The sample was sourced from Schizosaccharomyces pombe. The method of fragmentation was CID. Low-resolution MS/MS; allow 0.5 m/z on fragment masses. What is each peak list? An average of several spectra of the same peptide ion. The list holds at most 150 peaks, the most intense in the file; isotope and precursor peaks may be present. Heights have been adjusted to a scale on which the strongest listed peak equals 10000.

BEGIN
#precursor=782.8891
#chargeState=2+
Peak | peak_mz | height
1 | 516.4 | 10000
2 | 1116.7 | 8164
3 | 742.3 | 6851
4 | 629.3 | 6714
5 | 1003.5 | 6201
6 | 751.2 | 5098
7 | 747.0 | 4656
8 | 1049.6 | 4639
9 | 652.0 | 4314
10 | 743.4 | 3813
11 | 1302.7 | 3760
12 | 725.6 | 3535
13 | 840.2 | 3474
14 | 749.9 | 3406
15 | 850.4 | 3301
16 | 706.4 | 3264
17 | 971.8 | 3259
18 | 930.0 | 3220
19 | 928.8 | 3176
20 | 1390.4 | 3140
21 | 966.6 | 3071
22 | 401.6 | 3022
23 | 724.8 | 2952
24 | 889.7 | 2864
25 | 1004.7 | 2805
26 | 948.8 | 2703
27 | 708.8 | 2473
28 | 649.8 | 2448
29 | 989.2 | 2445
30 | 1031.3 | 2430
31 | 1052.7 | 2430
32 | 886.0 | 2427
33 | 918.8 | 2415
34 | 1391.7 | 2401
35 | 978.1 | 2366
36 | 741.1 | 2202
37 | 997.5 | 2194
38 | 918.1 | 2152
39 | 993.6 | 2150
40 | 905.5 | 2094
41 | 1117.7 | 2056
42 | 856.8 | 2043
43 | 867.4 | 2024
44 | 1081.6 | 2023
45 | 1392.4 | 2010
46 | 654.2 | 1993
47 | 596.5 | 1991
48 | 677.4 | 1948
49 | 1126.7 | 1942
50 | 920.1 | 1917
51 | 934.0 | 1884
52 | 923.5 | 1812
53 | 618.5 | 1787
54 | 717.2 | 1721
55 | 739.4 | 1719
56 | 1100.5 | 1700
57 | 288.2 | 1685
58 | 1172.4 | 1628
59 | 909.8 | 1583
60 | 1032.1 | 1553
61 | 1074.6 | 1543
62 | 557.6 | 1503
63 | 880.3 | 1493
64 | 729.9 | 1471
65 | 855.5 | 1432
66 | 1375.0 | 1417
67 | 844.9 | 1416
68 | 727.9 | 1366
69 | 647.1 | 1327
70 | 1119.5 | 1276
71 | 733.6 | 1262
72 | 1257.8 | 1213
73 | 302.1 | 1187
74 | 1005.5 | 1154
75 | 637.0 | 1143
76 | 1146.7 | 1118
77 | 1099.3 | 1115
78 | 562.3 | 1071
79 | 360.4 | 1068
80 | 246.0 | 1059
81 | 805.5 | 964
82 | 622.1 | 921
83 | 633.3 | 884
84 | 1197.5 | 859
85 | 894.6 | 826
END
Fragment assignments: [(288.2, "y2 +IR"), (401.6, "y3 +L"), (516.4, "y4 +D"), (629.3, "y5 +I"), (742.3, "y6 +I"), (889.7, "y7 +M[Oxidation]"), (1003.5, "y8 +N"), (1116.7, "y9 +L"), (1302.7, "y11 +GE"), (652.0, "y11++"), (725.6, "y12++ +M[Oxidation]"), (562.3, "b5"), (1049.6, "b9"), (302.1, "b3-H2O"), (743.4, "y6 isotope"), (1117.7, "y9 isotope")]
Assignment: DM[Oxidation]GELNM[Oxidation]IIDLIR, 0.99
PTMs: oxidation on M2 and oxidation on M7; Share of listed intensity explained: 33%; Taxon: Schizosaccharomyces pombe; Residues whose order the peaks leave open: G3-E4, I12-R13